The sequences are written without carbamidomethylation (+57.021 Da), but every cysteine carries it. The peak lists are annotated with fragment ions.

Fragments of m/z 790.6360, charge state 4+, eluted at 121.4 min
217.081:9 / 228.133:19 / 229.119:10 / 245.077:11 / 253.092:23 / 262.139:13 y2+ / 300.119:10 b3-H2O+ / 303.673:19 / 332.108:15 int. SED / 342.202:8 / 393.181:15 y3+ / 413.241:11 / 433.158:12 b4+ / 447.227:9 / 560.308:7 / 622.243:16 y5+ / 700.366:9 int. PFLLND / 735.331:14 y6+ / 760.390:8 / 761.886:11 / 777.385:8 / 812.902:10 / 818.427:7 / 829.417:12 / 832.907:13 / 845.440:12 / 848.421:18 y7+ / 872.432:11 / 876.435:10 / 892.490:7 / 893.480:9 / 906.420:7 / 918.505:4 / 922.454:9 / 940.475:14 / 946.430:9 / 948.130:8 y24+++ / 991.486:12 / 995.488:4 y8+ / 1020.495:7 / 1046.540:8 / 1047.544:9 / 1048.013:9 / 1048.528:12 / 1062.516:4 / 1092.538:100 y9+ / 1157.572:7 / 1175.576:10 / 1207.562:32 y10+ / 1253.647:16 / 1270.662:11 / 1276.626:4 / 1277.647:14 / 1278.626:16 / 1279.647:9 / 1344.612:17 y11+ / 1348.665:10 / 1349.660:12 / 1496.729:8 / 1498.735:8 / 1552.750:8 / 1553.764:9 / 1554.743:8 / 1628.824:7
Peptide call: TSEDIEAFLRPDLSQLHDPFLLNDMDK
Confidence: 0.90
Elemental formula: C139H215N35O47S | Mass error: -2.6 ppm | Intensity explained: 36% | Bonds covered: 11 of 26 | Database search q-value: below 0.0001 | Protein: Single-stranded-DNA-specific exonuclease RecJ (recJ, A0AAX1K3K9) | Position in protein: 43-69 | Taxon: Streptococcus mutans

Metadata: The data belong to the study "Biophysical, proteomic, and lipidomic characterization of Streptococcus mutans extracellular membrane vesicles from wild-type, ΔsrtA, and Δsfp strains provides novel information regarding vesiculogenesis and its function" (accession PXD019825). Organism: Streptococcus mutans serotype C. Conditions of this sample: material: cytoplasmic membrane; medium: Terleckyj defined medium; genotype: wild type. Proteins were cut into peptides with trypsin. Instrument | Q Exactive HF.